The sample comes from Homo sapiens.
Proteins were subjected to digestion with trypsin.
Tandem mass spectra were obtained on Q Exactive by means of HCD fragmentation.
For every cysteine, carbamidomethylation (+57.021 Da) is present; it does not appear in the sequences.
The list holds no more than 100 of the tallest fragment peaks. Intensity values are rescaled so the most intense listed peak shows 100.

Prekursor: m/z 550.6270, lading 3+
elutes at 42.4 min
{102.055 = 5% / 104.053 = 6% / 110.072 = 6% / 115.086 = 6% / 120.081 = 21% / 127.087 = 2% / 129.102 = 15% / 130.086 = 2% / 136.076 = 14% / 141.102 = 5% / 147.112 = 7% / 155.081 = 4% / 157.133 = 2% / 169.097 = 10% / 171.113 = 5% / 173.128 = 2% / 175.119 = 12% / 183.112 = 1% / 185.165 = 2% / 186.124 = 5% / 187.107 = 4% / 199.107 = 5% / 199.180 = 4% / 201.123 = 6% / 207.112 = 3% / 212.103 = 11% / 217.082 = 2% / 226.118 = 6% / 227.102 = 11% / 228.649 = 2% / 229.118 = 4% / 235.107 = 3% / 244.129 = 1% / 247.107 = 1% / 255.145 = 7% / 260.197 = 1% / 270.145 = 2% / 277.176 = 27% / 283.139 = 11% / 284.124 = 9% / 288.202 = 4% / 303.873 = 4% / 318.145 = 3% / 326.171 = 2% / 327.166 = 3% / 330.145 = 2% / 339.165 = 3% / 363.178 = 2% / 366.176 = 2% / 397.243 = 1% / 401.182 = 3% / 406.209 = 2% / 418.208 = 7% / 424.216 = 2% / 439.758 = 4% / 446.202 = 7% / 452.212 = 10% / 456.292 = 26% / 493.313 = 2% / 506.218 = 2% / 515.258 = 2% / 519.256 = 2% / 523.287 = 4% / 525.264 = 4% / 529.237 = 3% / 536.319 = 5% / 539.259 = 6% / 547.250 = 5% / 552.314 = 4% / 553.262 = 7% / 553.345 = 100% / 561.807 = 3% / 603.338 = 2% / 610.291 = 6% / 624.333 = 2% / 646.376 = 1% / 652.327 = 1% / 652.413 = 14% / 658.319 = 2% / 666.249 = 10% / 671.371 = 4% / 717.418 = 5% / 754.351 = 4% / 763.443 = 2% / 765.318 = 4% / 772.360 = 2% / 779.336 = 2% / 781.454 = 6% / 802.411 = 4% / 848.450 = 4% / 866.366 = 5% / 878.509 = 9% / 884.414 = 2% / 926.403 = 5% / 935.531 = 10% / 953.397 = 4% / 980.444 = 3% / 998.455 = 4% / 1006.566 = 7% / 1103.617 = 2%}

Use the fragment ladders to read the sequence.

In neutral form, the 3+ precursor at m/z 550.6270 has a mass of 1648.859 Da.

Stepping through the y ions from the C-terminus, beginning from water plus a proton (19.018):
y1 175.119: +156.101 = R
y(n) 456.292: +281.173 = a gap (residues unknown)
y(n) 553.345: +97.053 = P
y(n) 652.413: +99.068 = V
y(n) 781.454: +129.041 = possibly E
y(n) 878.509: +97.055 = P
y(n) 935.531: +57.022 = G
y(n) 1006.566: +71.035 = A
y(n) 1103.617: +97.051 = P
Subtracting the last y ion from MH+: 546.25 = a gap (residues unknown)

In the b series, reading runs from the N-terminus and begins at a proton (1.007):
b(n) 212.103: +211.096 = a gap that fits N + P (order open)
b(n) 283.139: +71.036 = A
b(n) 446.202: +163.063 = Y
b(n) 547.250: +101.048 = T
b(n) 772.360: +225.110 = a gap that fits P + Q (order open)
b(n) 998.455: +226.095 = a gap that fits E + P (order open)

Combined: <gap 211.096>AYTPAGP<gap 129.041>VP<gap 281.173>R. These steps give only the mass of each gap.

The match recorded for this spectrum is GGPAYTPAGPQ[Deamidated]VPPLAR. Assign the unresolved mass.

211.096 = GGP (calculated 211.096)
129.041 = Q[Deamidated] (calculated 129.043)
281.173 = PLA (calculated 281.174)
Whole peptide: calculated 1648.857 Da, measured 1648.859.

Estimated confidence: firm, 98%
Fragment assignments: internal-GP-CO (127.087); Y immonium (136.076); internal-PA-CO (141.102); internal-GP (155.081); internal-PA (169.097); internal-TP-CO (171.113); y1 (175.119); internal-TP (199.107); internal-Q[Deamidated]V-CO (201.123); internal-AY-CO (207.112); b3 (212.103); internal-GPA (226.118); internal-PQ[Deamidated] (227.102); y4^2 (228.649); internal-Q[Deamidated]V (229.118); internal-AY (235.107); a4 (255.145); internal-TPA (270.145); y5^2 (277.176); b4 (283.139); internal-GPQ[Deamidated] (284.124); internal-PQ[Deamidated]V (326.171); internal-TPAG (327.166); a5 (418.208); y8^2 (439.758); b5 (446.202); internal-PAGPQ[Deamidated] (452.212); y4 (456.292); a6 (519.256); b6-H2O (529.237); y5-NH3 (536.319); b6 (547.250); y11^2 (552.314); y5 (553.345); y6 (652.413); b9-H2O (754.351); b9 (772.360); y7 (781.454); y8 (878.509); y9 (935.531); b11-H2O (980.444); b11 (998.455); y10 (1006.566); y11 (1103.617)